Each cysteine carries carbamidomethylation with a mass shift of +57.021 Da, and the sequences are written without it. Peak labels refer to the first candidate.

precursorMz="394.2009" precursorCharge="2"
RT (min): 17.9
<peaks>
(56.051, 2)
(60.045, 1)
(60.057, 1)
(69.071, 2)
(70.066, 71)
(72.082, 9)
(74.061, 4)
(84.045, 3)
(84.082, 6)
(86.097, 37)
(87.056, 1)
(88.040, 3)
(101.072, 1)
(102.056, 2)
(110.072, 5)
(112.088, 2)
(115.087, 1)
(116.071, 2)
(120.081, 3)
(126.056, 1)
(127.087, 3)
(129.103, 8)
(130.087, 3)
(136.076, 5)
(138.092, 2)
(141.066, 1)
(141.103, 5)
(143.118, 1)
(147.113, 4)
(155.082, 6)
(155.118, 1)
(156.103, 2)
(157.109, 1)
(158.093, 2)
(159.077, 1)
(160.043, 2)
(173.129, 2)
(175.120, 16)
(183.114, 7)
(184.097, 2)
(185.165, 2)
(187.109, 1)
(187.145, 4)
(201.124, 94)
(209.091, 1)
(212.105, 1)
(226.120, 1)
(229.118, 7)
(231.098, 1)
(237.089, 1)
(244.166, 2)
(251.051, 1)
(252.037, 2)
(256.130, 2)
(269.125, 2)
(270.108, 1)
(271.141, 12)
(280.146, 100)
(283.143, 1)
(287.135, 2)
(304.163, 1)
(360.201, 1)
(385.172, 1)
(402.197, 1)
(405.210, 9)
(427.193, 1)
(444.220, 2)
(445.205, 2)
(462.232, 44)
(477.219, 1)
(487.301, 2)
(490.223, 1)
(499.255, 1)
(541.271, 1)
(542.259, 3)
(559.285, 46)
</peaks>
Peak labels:
| m/z | ion |
|---|---|
| 175.120 | y1 +R |
| 304.163 | y2 +E |
| 405.210 | y3 +T |
| 462.232 | y4 +G |
| 559.285 | y5 +P |
| 280.146 | y5^2 |
| 229.118 | b2 +DL |
| 157.109 | y1-18 |
| 158.093 | y1-17 |
| 287.135 | y2-17 |
| 444.220 | y4-18 |
| 445.205 | y4-17 |
| 541.271 | y5-18 |
| 542.259 | y5-17 |
| 271.141 | y5-18^2 |
| 88.040 | a1 |
| 201.124 | a2 |
| 127.087 | int. PG-28 |
| 141.066 | int. GT-18 |
| 155.082 | int. PG |
| 159.077 | int. GT |
| 231.098 | int. TE |
| 256.130 | int. PGT |
| 385.172 | int. PGTE |
| 70.066 | Imm-P |
| 74.061 | Imm-T |
| 84.045 | Imm-E-18 |
| 86.097 | Imm-L/I |
| 102.056 | Imm-E |
| 112.088 | Imm-R-17 |
Proposed peptide: DLPGTER [99%]
Calculated monoisotopic mass: 786.3872 Da | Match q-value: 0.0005 | Observed mass: 786.387 Da | Order taken from the database: D1-L2

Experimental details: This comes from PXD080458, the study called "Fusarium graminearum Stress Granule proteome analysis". Sample organism: Fusarium graminearum. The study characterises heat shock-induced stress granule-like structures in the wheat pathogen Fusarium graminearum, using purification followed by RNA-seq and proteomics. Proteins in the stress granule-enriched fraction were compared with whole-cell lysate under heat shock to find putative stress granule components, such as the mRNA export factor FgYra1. The sample: extract: stress granule-enriched fraction. The enzyme used for digestion was trypsin. The peptides were measured on Q Exactive.